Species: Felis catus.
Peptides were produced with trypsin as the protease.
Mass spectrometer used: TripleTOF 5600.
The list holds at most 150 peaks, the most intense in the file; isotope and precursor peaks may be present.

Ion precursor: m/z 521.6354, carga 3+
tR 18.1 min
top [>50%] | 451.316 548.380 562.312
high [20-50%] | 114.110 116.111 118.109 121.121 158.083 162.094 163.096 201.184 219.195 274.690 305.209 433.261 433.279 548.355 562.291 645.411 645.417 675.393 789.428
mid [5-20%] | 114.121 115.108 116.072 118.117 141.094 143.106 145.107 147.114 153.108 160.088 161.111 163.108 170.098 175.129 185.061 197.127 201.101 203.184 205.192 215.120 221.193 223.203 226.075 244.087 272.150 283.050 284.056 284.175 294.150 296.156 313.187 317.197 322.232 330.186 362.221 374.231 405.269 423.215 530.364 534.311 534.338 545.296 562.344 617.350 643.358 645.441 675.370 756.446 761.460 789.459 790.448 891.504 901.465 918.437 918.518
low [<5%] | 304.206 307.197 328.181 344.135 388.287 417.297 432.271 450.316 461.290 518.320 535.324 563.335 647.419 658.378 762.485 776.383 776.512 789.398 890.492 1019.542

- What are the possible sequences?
  1) (itraq8)-QELNEPPK(itraq8): 0.99

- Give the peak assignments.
  reporter ion at 114.110; reporter ion at 114.121; reporter ion at 115.108; reporter ion at 116.111; reporter ion at 118.109; reporter ion at 118.117; reporter ion at 121.121; y2++ at 274.690; tag ion at 305.209; a1 at 405.269; b1 at 433.279; y1 at 451.316; a2 at 534.311; b2-NH3 at 545.296; y2 at 548.380; b2 at 562.312; y3 at 645.417; b3-NH3 at 658.378; b3 at 675.393; y4-H2O at 756.446; b4 at 789.428; b5-NH3 at 901.465

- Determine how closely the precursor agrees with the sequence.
  The calculated m/z is 521.6381, so the error is -5.2 ppm.

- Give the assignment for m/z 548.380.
  Peak m/z 548.380 -> y2: the last 2 residues (PK), charge 1+.